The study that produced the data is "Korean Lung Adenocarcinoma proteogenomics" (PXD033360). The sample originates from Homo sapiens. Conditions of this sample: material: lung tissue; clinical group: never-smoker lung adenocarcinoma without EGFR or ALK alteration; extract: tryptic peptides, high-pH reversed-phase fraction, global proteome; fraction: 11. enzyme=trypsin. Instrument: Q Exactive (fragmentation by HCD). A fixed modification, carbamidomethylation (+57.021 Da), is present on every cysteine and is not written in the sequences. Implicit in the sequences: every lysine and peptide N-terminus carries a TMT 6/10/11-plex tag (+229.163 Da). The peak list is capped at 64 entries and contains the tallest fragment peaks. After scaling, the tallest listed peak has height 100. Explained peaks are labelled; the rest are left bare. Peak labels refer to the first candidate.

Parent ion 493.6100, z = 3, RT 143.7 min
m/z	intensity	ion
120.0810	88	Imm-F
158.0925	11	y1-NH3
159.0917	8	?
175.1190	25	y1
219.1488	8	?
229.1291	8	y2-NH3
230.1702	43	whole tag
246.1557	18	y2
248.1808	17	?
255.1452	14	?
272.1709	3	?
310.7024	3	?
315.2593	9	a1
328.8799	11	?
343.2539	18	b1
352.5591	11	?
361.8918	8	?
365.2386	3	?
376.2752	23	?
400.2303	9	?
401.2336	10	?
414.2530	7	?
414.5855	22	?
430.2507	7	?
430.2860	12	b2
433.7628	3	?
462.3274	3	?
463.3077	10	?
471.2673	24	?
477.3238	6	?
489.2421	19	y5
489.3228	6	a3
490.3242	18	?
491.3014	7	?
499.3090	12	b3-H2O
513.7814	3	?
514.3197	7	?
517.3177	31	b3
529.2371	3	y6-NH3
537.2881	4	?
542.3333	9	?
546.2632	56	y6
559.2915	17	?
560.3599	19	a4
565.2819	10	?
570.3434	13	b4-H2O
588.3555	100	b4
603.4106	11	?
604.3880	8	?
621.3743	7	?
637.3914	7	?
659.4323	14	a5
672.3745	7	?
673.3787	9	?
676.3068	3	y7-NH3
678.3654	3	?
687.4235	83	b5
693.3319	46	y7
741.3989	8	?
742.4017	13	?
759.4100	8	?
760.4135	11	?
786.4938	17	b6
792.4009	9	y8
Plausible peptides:
1. LSSAVVFGGGEAR	0.99
PTMs: only the fixed ones
Elemental formula: C62[13C]4H108N17[15N]O20
Calculated monoisotopic mass: 1477.8092 Da
Explained intensity: 64%
Cleavages seen: 10 of 12
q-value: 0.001
Source protein: Nibrin (NBN, O60934)
Precursor neutral mass: 1477.808 Da
Looks chimeric with: AEELSFVAGAPR, charge 3, m/z 492.61; its peaks: 272.1709 (y2) | 400.2303 (y4) | 430.2507 (b2) | 471.2673 (y5) | 559.2915 (b3) | 672.3745 (b4) | 759.4100 (b5)